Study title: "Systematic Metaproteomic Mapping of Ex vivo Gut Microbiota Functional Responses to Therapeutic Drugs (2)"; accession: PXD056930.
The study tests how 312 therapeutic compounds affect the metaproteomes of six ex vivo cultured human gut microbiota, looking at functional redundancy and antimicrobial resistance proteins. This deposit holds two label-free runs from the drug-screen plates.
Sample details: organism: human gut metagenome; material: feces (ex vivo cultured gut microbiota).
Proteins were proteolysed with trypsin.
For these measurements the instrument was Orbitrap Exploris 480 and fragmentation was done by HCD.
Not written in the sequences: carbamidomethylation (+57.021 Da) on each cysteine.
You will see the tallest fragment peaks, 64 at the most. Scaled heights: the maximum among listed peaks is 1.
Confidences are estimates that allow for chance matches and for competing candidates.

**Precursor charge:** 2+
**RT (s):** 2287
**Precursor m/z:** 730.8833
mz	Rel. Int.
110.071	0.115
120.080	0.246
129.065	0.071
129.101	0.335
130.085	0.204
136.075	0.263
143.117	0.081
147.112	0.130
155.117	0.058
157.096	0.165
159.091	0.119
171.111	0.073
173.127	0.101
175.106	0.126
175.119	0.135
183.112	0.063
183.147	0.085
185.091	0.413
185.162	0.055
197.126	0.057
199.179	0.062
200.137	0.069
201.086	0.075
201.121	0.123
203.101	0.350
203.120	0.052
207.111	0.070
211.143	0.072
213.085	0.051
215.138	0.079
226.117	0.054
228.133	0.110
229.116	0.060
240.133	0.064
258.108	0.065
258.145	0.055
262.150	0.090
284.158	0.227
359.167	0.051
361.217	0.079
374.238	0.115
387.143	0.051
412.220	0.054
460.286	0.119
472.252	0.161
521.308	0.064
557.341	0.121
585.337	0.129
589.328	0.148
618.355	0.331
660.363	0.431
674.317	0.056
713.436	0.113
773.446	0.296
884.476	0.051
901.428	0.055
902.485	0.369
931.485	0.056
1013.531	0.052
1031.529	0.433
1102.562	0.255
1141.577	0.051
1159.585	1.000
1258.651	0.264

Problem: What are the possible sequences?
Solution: TTVGAEEIAEVVSR
Conf.: 99%
Could also be: none

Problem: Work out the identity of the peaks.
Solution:
y11	1159.585
y9	1031.529
y6	660.363
b2-H2O	185.091
y8	902.485
b2	203.101
int(VG-CO)	129.101
y7	773.446
y12	1258.651
y10	1102.562
b3-H2O	284.158
int(VG)	157.096
y5	589.328
y1	175.119
a2	175.106
int(TV)	201.121
y4	460.286
int(VGA)	228.133
int(TV-CO)	173.127
y2	262.150
y3	361.217
int(AE)	201.086
int(GA)	129.065
int(GAE)	258.108
int(TVG-H2O)	240.133
int(TV-H2O)	183.112
int(EV)	229.116
int(TVG)	258.145
b5-H2O	412.220
y9-H2O	1013.531
y8-H2O	884.476
y11-H2O	1141.577

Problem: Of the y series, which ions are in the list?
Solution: y1, y2, y3, y4, y5, y6, y7, y8, y9, y10, y11 and y12.

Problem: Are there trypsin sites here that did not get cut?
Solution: It has none.

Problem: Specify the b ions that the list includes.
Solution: b2.